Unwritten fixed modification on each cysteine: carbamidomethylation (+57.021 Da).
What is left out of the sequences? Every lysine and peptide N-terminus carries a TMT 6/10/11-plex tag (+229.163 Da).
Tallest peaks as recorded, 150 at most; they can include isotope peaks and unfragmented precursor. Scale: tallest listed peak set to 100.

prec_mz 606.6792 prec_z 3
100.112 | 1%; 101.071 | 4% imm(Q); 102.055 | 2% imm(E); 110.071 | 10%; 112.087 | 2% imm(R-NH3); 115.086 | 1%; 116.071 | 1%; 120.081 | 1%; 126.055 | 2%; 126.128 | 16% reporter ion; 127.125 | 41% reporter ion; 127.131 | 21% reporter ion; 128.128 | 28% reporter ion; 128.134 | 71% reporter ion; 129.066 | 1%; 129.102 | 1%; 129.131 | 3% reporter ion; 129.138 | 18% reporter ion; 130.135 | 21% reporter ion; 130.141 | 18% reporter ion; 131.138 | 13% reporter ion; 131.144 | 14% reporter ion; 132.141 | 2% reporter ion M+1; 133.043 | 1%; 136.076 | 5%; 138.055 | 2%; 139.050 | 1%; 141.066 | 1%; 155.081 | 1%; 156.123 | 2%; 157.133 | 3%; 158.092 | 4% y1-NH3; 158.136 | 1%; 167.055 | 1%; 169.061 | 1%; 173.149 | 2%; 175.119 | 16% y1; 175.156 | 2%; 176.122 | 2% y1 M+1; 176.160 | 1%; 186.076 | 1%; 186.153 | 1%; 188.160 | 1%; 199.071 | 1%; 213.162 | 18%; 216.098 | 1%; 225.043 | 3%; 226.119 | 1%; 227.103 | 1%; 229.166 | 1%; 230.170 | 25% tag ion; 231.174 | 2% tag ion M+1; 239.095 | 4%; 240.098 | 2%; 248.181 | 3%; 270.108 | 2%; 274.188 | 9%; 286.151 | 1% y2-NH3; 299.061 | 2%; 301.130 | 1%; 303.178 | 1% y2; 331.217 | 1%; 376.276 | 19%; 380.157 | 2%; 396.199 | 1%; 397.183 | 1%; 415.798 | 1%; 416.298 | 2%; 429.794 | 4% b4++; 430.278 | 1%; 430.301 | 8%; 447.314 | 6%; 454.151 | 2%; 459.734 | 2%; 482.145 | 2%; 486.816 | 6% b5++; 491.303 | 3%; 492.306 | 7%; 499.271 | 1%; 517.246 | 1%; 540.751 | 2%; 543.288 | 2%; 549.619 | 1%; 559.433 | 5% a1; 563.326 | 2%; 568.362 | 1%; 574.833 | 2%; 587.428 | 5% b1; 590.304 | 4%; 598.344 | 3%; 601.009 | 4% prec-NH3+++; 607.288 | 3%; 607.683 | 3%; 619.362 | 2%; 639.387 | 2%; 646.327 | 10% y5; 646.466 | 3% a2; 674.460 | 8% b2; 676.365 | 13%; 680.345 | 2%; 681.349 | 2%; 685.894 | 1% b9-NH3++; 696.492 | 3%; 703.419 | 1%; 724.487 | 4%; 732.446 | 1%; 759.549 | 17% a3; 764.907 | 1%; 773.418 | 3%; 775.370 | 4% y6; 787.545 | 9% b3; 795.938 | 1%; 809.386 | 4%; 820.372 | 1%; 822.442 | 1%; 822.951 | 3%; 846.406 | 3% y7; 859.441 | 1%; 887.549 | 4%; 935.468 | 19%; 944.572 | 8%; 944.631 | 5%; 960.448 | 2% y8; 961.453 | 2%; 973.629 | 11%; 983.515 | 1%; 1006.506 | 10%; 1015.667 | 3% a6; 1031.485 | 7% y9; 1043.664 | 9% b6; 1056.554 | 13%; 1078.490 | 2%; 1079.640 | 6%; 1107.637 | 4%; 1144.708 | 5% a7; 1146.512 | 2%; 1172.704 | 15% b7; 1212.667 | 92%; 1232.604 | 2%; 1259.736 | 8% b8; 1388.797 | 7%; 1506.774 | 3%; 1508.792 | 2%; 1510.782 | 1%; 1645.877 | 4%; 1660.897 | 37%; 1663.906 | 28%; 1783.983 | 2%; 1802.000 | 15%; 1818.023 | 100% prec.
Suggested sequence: KSLANAESQQQR, probability 99%
Theoretical neutral mass: 1817.0161 Da | Mass error: -0.2 ppm | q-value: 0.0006 | Protein match: GPN-loop GTPase 1 (GPN1, Q9HCN4) | Residues the ladder does not order: none

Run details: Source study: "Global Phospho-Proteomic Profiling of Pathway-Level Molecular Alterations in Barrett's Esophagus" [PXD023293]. The sample under study is from Homo sapiens. Biopsies lysed in 8 M urea, homogenized, reduced/alkylated, trypsin digested, TMT-11plex labelled and pooled; offline reverse-phase fractionation (discovery cohort); TiO2 phosphopeptide enrichment; Easy nLC 1200 nanoflow LC on Q Exactive HF-X, HCD; MaxQuant search. Sample conditions: material: esophageal biopsy; multiplexed: Barrett's esophagus, paired adjacent normal and non-Barrett's control biopsies. The proteins were cleaved with trypsin. The measurements were made on Q Exactive HF-X. The software merged each recognised isotope cluster into one peak at charge 1.